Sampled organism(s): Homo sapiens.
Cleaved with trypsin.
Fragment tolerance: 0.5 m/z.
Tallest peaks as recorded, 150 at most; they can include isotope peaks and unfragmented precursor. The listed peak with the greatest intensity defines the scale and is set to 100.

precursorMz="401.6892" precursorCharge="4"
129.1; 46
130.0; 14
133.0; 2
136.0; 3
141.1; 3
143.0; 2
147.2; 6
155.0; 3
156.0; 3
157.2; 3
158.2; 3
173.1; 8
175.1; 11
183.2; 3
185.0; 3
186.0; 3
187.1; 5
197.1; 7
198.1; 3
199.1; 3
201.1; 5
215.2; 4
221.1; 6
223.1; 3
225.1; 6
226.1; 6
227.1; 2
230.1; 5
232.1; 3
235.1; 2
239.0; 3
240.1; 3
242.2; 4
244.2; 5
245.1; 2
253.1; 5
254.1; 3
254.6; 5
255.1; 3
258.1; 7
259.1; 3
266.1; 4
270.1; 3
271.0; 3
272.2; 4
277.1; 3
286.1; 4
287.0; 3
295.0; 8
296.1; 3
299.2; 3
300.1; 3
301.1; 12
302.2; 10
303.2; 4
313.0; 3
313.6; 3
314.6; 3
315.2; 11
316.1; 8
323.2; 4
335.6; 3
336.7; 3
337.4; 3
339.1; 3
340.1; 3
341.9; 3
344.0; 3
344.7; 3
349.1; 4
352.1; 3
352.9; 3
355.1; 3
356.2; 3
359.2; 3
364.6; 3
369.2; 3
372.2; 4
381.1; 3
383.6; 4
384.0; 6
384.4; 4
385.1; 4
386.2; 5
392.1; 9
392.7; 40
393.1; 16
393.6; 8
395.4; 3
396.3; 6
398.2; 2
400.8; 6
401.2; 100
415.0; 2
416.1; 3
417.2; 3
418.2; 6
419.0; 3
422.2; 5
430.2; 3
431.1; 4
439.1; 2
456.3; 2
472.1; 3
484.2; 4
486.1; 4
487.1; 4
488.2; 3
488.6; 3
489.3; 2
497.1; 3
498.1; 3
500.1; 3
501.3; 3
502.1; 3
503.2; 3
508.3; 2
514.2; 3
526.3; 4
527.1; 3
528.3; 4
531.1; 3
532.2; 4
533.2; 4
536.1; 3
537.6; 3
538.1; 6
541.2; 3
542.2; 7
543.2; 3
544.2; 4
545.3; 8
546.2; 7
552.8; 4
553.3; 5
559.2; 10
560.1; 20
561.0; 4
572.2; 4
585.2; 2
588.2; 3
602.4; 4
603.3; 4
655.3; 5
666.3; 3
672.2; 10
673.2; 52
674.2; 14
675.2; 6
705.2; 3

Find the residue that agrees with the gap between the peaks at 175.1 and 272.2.
The residue matching the gap of 97.1 is proline (P), residue mass 97.1.

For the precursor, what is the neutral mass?
Neutral mass = 4 × (m/z − 1.00728) = 1602.728 Da.

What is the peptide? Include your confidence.
1. QEAESQPC[+57.0215]TSTLPR: near certain, 99%

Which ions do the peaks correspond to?
m/z 175.1: y1
m/z 230.1: a2
m/z 258.1: b2
m/z 272.2: y2
m/z 301.1: a3
m/z 545.3: b5
m/z 560.1: b10^2+
m/z 655.3: b6-18
m/z 673.2: b6

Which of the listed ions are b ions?
b2, b5, b6 and b10.